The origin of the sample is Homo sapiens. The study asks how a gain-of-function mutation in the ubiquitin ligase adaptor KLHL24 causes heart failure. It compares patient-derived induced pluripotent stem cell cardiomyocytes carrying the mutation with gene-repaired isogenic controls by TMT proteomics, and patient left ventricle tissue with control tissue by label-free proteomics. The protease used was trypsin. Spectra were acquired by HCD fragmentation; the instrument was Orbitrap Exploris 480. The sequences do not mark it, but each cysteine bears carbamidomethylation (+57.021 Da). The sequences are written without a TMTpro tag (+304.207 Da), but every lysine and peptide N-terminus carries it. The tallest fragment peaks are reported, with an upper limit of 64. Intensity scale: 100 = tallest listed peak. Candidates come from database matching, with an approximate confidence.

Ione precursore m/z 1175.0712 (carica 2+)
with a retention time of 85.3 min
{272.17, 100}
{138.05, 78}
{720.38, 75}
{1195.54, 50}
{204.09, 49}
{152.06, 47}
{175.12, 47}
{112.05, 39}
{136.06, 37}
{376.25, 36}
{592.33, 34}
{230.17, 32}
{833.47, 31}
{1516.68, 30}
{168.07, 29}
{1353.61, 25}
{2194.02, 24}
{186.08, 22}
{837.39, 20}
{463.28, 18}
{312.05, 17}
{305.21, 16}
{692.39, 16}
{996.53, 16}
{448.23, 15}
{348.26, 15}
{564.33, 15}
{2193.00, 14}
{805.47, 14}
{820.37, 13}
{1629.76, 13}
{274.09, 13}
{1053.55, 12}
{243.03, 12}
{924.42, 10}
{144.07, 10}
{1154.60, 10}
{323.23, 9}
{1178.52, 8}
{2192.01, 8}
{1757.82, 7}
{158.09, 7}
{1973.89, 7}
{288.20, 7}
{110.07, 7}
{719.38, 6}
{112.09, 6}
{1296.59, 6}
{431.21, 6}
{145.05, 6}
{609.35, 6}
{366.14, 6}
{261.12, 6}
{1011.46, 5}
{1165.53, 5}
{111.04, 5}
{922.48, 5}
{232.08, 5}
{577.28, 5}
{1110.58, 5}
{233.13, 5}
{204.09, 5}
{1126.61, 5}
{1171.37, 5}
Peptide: ASEQIYGTPSSSPYECLR 99%
Modifications: only the fixed ones
Calculated monoisotopic mass: 2348.1279 Da
Error: -0.0 ppm
Precursor neutral mass: 2348.128 Da
Ion assignments: {"175.12": "y1+ +R", "288.20": "y2+ +L", "448.23": "y3+ +C", "577.28": "y4+ +E", "837.39": "y6+ +PY", "924.42": "y7+ +S", "1011.46": "y8+ +S", "1195.54": "y10+ +PS", "1296.59": "y11+ +T", "1353.61": "y12+ +G", "1516.68": "y13+ +Y", "1629.76": "y14+ +I", "1757.82": "y15+ +Q", "1973.89": "y17+ +SE", "376.25": "b1+ +A", "463.28": "b2+ +S", "592.33": "b3+ +E", "720.38": "b4+ +Q", "833.47": "b5+ +I", "996.53": "b6+ +Y", "1053.55": "b7+ +G", "1154.60": "b8+ +T", "158.09": "y1-NH3+", "431.21": "y3-NH3+", "820.37": "y6-NH3+", "1178.52": "y10-NH3+", "348.26": "a1+", "564.33": "a3+", "692.39": "a4+", "805.47": "a5+", "1126.61": "a8+", "233.13": "int. PY-CO", "261.12": "int. PY", "112.09": "imm R-NH3", "305.21": "intact tag"}